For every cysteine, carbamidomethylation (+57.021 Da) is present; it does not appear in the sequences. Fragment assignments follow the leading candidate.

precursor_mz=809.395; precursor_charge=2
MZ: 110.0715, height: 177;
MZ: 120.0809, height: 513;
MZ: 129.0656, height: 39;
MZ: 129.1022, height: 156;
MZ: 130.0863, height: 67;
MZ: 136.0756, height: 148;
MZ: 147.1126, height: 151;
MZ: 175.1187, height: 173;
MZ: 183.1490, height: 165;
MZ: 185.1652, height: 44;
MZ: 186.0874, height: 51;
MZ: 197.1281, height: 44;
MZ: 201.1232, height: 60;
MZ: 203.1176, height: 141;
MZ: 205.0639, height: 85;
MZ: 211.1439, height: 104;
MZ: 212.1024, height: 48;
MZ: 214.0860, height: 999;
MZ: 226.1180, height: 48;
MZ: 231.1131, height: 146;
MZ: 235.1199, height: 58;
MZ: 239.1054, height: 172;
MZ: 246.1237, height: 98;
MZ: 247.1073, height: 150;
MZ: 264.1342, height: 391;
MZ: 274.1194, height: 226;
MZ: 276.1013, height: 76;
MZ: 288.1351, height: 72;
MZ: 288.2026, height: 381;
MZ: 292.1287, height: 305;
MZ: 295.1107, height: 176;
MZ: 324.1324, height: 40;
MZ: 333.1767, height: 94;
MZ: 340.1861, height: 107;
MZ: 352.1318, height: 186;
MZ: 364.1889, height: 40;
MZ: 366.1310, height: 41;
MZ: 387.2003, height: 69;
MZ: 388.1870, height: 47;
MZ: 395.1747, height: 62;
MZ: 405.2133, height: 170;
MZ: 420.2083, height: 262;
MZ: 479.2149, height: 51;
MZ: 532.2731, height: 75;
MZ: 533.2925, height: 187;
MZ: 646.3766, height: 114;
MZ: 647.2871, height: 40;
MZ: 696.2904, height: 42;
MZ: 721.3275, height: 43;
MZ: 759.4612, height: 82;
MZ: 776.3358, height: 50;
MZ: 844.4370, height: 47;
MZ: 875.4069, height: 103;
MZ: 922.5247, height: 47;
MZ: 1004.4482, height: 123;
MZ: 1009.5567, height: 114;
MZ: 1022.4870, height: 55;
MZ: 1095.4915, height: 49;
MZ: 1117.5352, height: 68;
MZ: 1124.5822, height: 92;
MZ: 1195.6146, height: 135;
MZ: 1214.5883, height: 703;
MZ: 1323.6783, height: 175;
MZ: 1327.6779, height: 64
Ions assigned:
147.1126	y1
333.1767	y3
420.2083	y4
533.2925	y5
646.3766	y6
759.4612	y7
922.5247	y8
1009.5567	y9
1124.5822	y10
1195.6146	y11
1323.6783	y13
295.1107	b2
352.1318	b3
129.1022	y1-H2O
130.0863	y1-NH3
231.1131	b2-CH4SO
288.1351	b3-CH4SO
276.1013	int(M[Oxidation]GA)
364.1889	int(SYL)
366.1310	int(DSY)
479.2149	int(DSYL)
120.0809	imm F
136.0756	imm Y
Possible identities:
1. FM[Oxidation]GAADSYLLLSGEK - near certain, 99%
Mods: oxidation on M2
Calculated monoisotopic mass: 1616.7756 Da
Matched intensity: 35%
Bonds covered: 12 of 14
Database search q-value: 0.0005
Measured neutral mass: 1616.775 Da
Order taken from the database: F1-M2, G13-E14

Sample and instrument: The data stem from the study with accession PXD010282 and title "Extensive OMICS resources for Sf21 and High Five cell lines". Organisms in this study: Spodoptera frugiperda and Trichoplusia ni. Experimental condition: strain: Sf21; material: cells; extract: tryptic peptides, high pH reversed-phase prefractionated; method: MaxQuant Andromeda peak list, HCD FTMS. Digestion enzyme: trypsin. Where isotope peaks gave a fragment's charge, it was converted to its singly charged m/z.